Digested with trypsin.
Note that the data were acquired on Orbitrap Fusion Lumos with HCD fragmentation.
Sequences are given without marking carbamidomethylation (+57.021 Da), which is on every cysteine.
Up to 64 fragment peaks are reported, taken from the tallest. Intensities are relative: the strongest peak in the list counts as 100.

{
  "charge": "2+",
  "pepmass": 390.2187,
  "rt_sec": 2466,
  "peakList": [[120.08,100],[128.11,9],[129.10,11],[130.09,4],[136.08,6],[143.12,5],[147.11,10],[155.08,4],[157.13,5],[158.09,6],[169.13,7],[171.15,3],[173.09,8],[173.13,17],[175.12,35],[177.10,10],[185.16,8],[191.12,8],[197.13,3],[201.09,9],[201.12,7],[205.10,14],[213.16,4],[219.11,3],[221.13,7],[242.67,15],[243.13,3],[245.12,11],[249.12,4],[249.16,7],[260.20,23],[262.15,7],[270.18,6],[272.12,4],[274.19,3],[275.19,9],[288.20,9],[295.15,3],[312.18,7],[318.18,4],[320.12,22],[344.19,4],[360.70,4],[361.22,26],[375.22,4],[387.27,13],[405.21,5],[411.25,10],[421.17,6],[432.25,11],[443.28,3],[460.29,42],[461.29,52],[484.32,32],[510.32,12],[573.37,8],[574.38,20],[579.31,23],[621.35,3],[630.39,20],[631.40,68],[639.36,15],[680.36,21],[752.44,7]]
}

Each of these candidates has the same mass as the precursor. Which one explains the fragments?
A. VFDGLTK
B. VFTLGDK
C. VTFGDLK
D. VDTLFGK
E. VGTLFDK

Choice C (VTFGDLK).

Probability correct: 99%
Fragment ions: F immonium 120.08 | y1-H2O 129.10 | y1-NH3 130.09 | y1 147.11 | a2 173.13 | b2 201.12 | y2 260.20 | internal FGD 320.12 | y3 375.22 | b4 405.21 | internal TFGD 421.17 | y4 432.25 | y5 579.31 | y6 680.36
Another precursor seems to contribute: FGIVVSR [z=2] - y1 175.12 | b2 205.10 | y2 262.15 | b3 318.18 | y3 361.22 | y4 460.29 | y5 573.37 | y6 630.39